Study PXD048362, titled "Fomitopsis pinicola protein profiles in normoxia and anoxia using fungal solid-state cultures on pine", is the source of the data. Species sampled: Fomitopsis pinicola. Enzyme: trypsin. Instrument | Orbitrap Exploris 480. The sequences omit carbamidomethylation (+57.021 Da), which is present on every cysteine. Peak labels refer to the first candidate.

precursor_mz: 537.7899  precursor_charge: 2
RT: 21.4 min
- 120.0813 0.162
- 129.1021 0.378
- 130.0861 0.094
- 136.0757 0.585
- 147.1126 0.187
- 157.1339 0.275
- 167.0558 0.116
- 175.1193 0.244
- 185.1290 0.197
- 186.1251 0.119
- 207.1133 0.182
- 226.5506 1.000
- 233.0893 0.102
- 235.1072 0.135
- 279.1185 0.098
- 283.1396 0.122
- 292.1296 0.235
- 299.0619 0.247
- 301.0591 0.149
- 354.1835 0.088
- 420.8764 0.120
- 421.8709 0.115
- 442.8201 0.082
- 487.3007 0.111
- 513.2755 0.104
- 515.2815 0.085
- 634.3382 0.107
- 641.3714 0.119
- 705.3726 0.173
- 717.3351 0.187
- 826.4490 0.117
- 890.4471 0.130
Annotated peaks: 157.1339 a(2) | 175.1193 y(1) | 185.1290 b(2) | 487.3007 y(4) | 634.3382 y(5) | 641.3714 y(6)-CH4SO | 705.3726 y(6) | 890.4471 y(8)
Matches: {"LAANAM[+15.9949]LAQR": "99%"}
Calculated monoisotopic mass: 1073.5652 Da
Precursor mass error: +0.1 ppm
Share of listed intensity explained: 22%
Cleavages seen: 5 of 9
Order not shown by the fragments: L1-A2, A3-N4, L7-Q9